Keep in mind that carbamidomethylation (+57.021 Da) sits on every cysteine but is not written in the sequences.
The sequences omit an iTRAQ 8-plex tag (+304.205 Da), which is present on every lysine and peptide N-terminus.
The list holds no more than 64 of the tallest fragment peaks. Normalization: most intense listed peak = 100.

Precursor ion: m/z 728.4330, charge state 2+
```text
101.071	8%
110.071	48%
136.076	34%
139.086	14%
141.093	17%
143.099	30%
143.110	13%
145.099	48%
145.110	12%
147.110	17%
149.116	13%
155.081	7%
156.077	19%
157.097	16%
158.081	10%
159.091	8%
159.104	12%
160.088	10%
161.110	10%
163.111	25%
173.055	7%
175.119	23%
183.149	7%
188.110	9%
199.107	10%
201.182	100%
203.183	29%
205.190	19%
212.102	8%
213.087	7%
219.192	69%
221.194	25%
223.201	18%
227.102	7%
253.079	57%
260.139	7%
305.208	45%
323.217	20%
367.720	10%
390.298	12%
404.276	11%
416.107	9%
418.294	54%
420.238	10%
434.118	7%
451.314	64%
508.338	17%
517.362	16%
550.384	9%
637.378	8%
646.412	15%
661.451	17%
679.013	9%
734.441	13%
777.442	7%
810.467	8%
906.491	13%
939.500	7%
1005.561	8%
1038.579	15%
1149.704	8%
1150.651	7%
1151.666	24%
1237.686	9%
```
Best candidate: IVEMEVK, 99%
Formula: C51[13C]14H114N14[15N]2O18S
Calculated mass: 1454.8628 Da
Precursor error: -7.8 ppm
Intensity explained: 19%
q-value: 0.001
Protein match: Dynein heavy chain, cytoplasmic (C7M84_025389, A0A3R7PSP3)
Fragment ions:
390.298 a1
418.294 b1
451.314 y1
517.362 b2
550.384 y2
646.412 b3
777.442 b4
810.467 y4
906.491 b5
939.500 y5
1005.561 b6
1038.579 y6

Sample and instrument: Species of origin: Penaeus vannamei. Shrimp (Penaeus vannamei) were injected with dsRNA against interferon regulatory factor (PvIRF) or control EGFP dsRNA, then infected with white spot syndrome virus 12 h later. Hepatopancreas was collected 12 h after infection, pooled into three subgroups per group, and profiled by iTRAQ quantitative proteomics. Sample details: material: hepatopancreas; treatment: white spot syndrome virus infection; time: 12 h post infection. Proteins were subjected to digestion with trypsin. For these measurements the instrument was Q Exactive HF.